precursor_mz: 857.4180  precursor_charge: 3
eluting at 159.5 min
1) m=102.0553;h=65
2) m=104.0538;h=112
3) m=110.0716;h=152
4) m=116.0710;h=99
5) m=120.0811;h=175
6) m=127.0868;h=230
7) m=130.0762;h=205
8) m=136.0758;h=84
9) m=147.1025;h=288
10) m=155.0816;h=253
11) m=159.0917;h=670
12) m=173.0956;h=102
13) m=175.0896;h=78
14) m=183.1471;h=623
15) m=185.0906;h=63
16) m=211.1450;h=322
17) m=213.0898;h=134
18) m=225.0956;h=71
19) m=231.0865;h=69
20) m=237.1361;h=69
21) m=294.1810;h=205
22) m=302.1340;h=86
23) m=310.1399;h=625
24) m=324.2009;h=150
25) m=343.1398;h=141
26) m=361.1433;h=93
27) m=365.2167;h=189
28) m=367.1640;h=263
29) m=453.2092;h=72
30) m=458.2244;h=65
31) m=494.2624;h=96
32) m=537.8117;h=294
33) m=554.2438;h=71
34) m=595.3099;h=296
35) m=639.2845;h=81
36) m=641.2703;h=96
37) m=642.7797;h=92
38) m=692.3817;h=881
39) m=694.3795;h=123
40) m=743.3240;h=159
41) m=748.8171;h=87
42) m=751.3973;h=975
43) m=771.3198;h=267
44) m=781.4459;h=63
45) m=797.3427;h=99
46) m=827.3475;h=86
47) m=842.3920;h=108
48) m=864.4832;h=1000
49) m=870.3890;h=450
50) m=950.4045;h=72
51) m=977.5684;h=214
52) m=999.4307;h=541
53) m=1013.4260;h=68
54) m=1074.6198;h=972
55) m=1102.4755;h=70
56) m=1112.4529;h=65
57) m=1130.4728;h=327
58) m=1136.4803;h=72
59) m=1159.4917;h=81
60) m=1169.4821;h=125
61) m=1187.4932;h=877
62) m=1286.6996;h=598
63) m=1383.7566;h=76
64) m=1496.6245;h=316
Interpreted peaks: 294.1810 (y2 +FK); 365.2167 (y3 +A); 494.2624 (y4 +E); 595.3099 (y5 +T); 694.3795 (y6 +V); 751.3973 (y7 +G); 864.4832 (y8 +L); 977.5684 (y9 +I); 1074.6198 (y10 +P); 537.8117 (y10²⁺); 1286.6996 (y12 +PD); 1383.7566 (y13 +P); 692.3817 (y13²⁺); 771.3198 (b6); 870.3890 (b7 +V); 999.4307 (b8 +E); 1130.4728 (b9 +M); 1187.4932 (b10 +G); 642.7797 (b11²⁺ +P); 1496.6245 (b13 +PD); 748.8171 (b13²⁺); 797.3427 (b14²⁺ +P); 343.1398 (b3-H2O); 1112.4529 (b9-H2O); 1169.4821 (b10-H2O); 743.3240 (a6); 842.3920 (a7); 1102.4755 (a9); 1159.4917 (a10); 127.0868 (int(GP-CO)); 155.0816 (int(GP)); 211.1450 (int(PI)); 237.1361 (int(HV)); 302.1340 (int(TEA)); 310.1399 (int(PPD)); 367.1640 (int(GPPD)); 453.2092 (int(SHVE)); 102.0553 (imm(E)); 104.0538 (imm(M)); 110.0716 (imm(H)); 120.0811 (imm(F)); 159.0917 (imm(W))
Peptide candidates:
  SSWWSHVEMGPPDPILGVTEAFK | 99%
Formula: C119H172N28O34S; Precursor error: +0.4 ppm; Share of listed intensity explained: 82%; Bond coverage: 15 of 22; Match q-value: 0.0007; Protein match: Aspartate aminotransferase, mitochondrial (GOT2, P00508); Location: 23-45; Neutral mass: 2569.232 Da; Termini: one end was not made by the enzyme

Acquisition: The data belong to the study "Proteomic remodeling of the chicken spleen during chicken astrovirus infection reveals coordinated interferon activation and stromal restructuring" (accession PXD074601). Biological source: Gallus gallus. Sample details: strain: specific-pathogen-free White Leghorn; material: spleen; time: 4 days post-infection. Digestion: trypsin. Acquired on Q Exactive.